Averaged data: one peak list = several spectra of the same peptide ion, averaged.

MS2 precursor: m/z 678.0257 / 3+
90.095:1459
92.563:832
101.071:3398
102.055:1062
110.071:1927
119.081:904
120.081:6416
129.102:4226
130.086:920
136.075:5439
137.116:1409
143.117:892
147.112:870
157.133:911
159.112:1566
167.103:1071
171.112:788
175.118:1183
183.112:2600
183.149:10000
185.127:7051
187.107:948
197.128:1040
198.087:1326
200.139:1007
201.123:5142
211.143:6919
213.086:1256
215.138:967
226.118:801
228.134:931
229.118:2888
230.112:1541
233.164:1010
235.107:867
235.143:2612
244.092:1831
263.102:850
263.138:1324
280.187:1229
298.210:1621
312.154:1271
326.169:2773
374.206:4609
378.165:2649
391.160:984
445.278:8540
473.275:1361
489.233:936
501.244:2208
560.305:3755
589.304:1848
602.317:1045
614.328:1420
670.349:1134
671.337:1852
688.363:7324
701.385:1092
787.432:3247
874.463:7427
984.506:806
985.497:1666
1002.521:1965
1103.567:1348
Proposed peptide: LDPIYVDLTQSVQDFLR(+10) (0.99)
Modified residues: a heavy SILAC label on R17; Protein: Multidrug resistance protein MdtE (mdtE, P37636); Protein positions: 205-221; Order not shown by the fragments: L1-D2, I4-Y5, D7-L8
Fragment matches: 183.149 = PI-CO internal; 445.278 = y(3); 874.463 = y(7); 688.363 = y(5); 185.127 = y(1); 211.143 = PI internal; 120.081 = imm F; 136.075 = imm Y; 201.123 = a(2); 374.206 = PIY internal; 560.305 = y(4); 101.071 = imm Q; 787.432 = y(6); 229.118 = b(2); 326.169 = b(3); 378.165 = YVD internal; 235.143 = YV-CO internal; 1002.521 = y(8); 671.337 = y(5)-NH3; 244.092 = QD internal; 985.497 = y(8)-NH3; 298.210 = y(2); 159.112 = SV-CO internal; 230.112 = TQ internal; 473.275 = PIYV internal; 1103.567 = y(9); 263.138 = YV internal; 213.086 = DP internal; 670.349 = y(5)-H2O; 701.385 = b(6); 602.317 = b(5); 197.128 = LT-H2O internal; 200.139 = VQ-CO internal; 391.160 = QDF internal; 215.138 = LT internal; 187.107 = SV internal; 489.233 = DPIY internal; 228.134 = VQ internal; 235.107 = DF-CO internal; 263.102 = DF internal; 984.506 = y(8)-H2O

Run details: Sample organism: Escherichia coli. Method used for fragmentation: HCD.